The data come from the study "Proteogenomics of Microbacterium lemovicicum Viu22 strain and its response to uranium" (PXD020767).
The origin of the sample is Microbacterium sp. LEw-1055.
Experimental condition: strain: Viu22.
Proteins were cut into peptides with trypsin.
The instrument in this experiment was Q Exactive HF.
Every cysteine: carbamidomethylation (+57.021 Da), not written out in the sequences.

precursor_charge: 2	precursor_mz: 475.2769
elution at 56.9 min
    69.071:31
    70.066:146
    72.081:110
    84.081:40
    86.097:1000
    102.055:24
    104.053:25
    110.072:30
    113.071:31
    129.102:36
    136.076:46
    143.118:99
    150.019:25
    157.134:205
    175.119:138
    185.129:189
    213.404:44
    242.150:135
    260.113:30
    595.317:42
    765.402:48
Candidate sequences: {"LAGIYGISR": 0.95}
PTMs: none | Monoisotopic mass: 948.5393 Da | Backbone bonds with an ion: 4 of 8 | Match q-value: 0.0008 | Observed mass: 948.539 Da
Assigned peaks:
86.097 imm. L/I
136.076 imm. Y
157.134 a2
175.119 y1
185.129 b2
242.150 b3
595.317 y5